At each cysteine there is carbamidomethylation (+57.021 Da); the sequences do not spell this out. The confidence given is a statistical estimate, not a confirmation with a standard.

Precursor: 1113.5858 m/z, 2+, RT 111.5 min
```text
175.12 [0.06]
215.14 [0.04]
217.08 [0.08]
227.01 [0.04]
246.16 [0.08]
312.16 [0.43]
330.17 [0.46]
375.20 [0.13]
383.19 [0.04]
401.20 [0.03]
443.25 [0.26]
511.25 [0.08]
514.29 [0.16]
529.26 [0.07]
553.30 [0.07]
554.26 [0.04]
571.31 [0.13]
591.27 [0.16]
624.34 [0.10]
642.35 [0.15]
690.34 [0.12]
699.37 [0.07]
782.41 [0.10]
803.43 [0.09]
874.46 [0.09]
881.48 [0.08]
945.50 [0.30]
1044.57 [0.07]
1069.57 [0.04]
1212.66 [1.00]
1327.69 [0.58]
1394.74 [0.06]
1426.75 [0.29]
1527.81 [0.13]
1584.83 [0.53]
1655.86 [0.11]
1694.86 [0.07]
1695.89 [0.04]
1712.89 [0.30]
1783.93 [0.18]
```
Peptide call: DTLLAGAGTVDPAVAALVTDEAR
P(correct): 99%
Modified residues: none
Formula: C95H160N26O35
Monoisotopic mass: 2225.1539 Da
Precursor error: +1.4 ppm
Backbone bonds with an ion: 19 of 22
Order taken from the database: D1-T2, P12-A13, T19-D20
Fragment annotation:
```text
175.12 [0.06] <y1>
215.14 [0.04] <int. TL>
217.08 [0.08] <b2>
227.01 [0.04] <unassigned>
246.16 [0.08] <y2>
312.16 [0.43] <b3-H2O>
330.17 [0.46] <b3>
375.20 [0.13] <y3>
383.19 [0.04] <int. VDPA>
401.20 [0.03] <unassigned>
443.25 [0.26] <b4>
511.25 [0.08] <unassigned>
514.29 [0.16] <b5>
529.26 [0.07] <unassigned>
553.30 [0.07] <b6-H2O>
554.26 [0.04] <unassigned>
571.31 [0.13] <b6>
591.27 [0.16] <y5>
624.34 [0.10] <b7-H2O>
642.35 [0.15] <b7>
690.34 [0.12] <y6>
699.37 [0.07] <b8>
782.41 [0.10] <b9-H2O>
803.43 [0.09] <y7>
874.46 [0.09] <y8>
881.48 [0.08] <b10-H2O>
945.50 [0.30] <y9>
1044.57 [0.07] <y10>
1069.57 [0.04] <unassigned>
1212.66 [1.00] <y12>
1327.69 [0.58] <y13>
1394.74 [0.06] <unassigned>
1426.75 [0.29] <y14>
1527.81 [0.13] <y15>
1584.83 [0.53] <y16>
1655.86 [0.11] <y17>
1694.86 [0.07] <y18-H2O>
1695.89 [0.04] <unassigned>
1712.89 [0.30] <y18>
1783.93 [0.18] <y19>
```

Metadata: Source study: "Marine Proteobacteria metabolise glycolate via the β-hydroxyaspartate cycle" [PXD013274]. organism=Paracoccus denitrificans PD1222. Experimental condition: strain: PD1222; material: cells; time: mid-exponential phase; extract: SDS lysate, tryptic peptides (SP3). Digested with trypsin. MS used: Q Exactive.